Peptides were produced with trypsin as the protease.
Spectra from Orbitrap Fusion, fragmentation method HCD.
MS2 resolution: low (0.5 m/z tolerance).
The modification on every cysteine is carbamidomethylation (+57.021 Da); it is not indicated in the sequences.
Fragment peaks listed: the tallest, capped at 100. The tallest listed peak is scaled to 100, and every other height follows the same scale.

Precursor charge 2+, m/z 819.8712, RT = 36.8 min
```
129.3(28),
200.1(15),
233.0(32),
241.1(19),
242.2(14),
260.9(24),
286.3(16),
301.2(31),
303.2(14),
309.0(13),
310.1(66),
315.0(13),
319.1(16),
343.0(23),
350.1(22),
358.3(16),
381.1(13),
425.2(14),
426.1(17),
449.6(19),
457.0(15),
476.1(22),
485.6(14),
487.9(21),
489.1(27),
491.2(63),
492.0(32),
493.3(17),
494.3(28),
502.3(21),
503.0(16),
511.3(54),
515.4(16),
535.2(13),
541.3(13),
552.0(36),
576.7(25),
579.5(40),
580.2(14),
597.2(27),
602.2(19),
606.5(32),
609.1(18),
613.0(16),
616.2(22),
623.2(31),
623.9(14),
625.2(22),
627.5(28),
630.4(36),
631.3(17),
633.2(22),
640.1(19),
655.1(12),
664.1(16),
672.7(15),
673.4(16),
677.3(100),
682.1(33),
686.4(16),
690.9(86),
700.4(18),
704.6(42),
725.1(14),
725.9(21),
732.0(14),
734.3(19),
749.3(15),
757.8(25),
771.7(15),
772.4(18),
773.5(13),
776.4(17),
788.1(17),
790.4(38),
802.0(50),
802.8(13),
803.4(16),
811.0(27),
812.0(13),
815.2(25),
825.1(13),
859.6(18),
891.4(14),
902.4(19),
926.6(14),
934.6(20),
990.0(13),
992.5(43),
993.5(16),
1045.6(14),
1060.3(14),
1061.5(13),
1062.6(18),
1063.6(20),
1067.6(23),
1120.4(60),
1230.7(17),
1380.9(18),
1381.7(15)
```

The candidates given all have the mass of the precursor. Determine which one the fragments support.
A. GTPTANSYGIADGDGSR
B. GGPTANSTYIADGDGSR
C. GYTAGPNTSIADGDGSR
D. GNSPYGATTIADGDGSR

It's D: GNSPYGATTIADGDGSR.

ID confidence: 0.99
Ion assignments:
319.1	y3
491.2	y5
677.3	y7
790.4	y8
891.4	y9
992.5	y10
1063.6	y11
1120.4	y12
690.9	y14^2
301.2	y3-H2O
241.1	b3-H2O
502.3	b5-NH3
811.0	prec-H2O^2
993.5	y10 13C